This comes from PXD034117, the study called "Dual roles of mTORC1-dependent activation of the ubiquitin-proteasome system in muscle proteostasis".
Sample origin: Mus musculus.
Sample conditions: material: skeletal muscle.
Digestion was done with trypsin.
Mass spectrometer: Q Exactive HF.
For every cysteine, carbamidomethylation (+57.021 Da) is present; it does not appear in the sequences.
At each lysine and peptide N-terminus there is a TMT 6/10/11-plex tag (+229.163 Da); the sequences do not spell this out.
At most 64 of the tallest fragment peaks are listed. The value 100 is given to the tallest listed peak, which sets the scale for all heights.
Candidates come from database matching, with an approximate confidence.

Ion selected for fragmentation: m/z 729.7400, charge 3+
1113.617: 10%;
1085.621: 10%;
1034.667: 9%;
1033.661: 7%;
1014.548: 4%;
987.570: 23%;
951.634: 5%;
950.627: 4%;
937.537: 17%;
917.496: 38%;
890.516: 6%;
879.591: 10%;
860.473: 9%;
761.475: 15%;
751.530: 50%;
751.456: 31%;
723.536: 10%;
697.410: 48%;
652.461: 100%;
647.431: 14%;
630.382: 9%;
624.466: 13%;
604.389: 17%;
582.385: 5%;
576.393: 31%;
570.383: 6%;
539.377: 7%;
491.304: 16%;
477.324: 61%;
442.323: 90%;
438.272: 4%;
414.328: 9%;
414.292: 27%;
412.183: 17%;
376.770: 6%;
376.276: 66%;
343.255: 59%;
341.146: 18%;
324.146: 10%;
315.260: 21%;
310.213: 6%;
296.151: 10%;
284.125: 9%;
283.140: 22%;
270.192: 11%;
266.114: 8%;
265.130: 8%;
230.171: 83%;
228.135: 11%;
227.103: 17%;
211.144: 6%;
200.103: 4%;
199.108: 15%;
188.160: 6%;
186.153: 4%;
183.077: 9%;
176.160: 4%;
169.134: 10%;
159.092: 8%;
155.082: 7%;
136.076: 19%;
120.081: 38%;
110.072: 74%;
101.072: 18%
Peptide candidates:
1. IAPADYGPVHWFLDK 0.99
Modifications: only the fixed ones | Chemical formula: C100[13C]8H157N21[15N]2O25 | Monoisotopic mass: 2186.1930 Da | Precursor error: +2.4 ppm | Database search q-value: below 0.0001 | Taxon: Mus musculus | Neutral mass: 2186.198 Da | Order taken from the database: P3-A4
Identified fragments:
1113.617: 10% (b9);
1085.621: 10% (a9);
1034.667: 9% (unassigned);
1033.661: 7% (unassigned);
1014.548: 4% (b8);
987.570: 23% (unassigned);
951.634: 5% (unassigned);
950.627: 4% (unassigned);
937.537: 17% (y5);
917.496: 38% (b7);
890.516: 6% (unassigned);
879.591: 10% (unassigned);
860.473: 9% (b6);
761.475: 15% (unassigned);
751.530: 50% (unassigned);
751.456: 31% (y4);
723.536: 10% (unassigned);
697.410: 48% (b5);
652.461: 100% (unassigned);
647.431: 14% (unassigned);
630.382: 9% (unassigned);
624.466: 13% (unassigned);
604.389: 17% (y3);
582.385: 5% (b4);
576.393: 31% (unassigned);
570.383: 6% (unassigned);
539.377: 7% (unassigned);
491.304: 16% (y2);
477.324: 61% (unassigned);
442.323: 90% (unassigned);
438.272: 4% (unassigned);
414.328: 9% (unassigned);
414.292: 27% (b2);
412.183: 17% (unassigned);
376.770: 6% (unassigned);
376.276: 66% (y1);
343.255: 59% (b1);
341.146: 18% (unassigned);
324.146: 10% (unassigned);
315.260: 21% (a1);
310.213: 6% (unassigned);
296.151: 10% (unassigned);
284.125: 9% (int. PAD);
283.140: 22% (unassigned);
270.192: 11% (unassigned);
266.114: 8% (unassigned);
265.130: 8% (unassigned);
230.171: 83% (tag ion);
228.135: 11% (unassigned);
227.103: 17% (unassigned);
211.144: 6% (unassigned);
200.103: 4% (unassigned);
199.108: 15% (unassigned);
188.160: 6% (unassigned);
186.153: 4% (unassigned);
183.077: 9% (unassigned);
176.160: 4% (unassigned);
169.134: 10% (unassigned);
159.092: 8% (immonium W);
155.082: 7% (unassigned);
136.076: 19% (immonium Y);
120.081: 38% (immonium F);
110.072: 74% (immonium H);
101.072: 18% (unassigned)
Another precursor seems to contribute: LVPLVQATFPENAVTK/3 at m/z 729.11, with b2 442.32, y2 477.32, b3 539.38, y3 576.39, y4 647.43, b4 652.46, b5 751.53, y5 761.48, b6 879.59, y6 890.52, b7 950.63, y7 987.57